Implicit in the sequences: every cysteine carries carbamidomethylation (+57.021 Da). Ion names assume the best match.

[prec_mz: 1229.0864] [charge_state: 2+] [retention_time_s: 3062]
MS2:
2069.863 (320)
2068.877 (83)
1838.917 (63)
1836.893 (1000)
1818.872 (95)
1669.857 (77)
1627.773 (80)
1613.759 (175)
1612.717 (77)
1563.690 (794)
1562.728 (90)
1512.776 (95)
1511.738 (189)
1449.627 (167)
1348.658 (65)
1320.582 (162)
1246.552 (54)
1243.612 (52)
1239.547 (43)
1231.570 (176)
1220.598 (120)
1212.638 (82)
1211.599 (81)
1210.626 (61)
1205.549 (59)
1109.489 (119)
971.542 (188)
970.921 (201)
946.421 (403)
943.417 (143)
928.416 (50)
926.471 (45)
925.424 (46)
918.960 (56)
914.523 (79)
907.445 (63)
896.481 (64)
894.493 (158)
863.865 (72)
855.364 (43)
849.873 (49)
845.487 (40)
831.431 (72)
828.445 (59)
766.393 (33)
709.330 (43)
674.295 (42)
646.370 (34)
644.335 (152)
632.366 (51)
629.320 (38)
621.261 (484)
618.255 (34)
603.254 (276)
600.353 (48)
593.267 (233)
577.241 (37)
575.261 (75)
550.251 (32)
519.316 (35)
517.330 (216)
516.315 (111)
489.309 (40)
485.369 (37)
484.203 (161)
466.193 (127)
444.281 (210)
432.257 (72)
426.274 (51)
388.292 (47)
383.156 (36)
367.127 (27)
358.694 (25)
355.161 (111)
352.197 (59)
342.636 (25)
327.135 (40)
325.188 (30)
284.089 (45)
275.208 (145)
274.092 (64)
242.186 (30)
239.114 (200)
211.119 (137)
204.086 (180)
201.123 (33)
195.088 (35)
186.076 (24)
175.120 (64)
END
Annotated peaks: 1836.893 [y15], 1563.690 [b14], 621.261 [b6], 946.421 [b9], 2069.863 [b18], 603.254 [b6-H2O], 593.267 [a6], 517.330 [y4], 970.921 [b17++], 239.114 [internal TH], 1511.738 [y12], 484.203 [b5], 894.493 [y7], 275.208 [y2], 211.119 [internal TH-CO], 466.193 [b5-H2O], 1109.489 [b10], 355.161 [a4], 1818.872 [y15-H2O], 1211.599 [y10], 863.865 [b15++], 1348.658 [y11], 918.960 [y15++], 1246.552 [b11], 632.366 [y5], 928.416 [b9-H2O], 388.292 [y3], 284.089 [b3], 855.364 [b15-NH3++], 674.295 [b12++], 383.156 [b4], 201.123 [internal VT], 242.186 [internal IK]
Best candidate: EN(-17.03)GVTHPIDYHTTDYVDEIKK [70%]; or something unlisted [30%]
Neutral mass: 2456.158 Da

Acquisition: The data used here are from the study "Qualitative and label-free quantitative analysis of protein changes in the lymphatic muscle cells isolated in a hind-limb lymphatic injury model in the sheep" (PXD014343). This one is from Ovis aries. Sample details: material: primary lymphatic muscle cells (cultured); medium: DMEM high glucose with 10% fetal bovine serum; pooling: cells pooled from three sheep by leg of origin. Protease for the digest: trypsin. These spectra were measured on Q Exactive.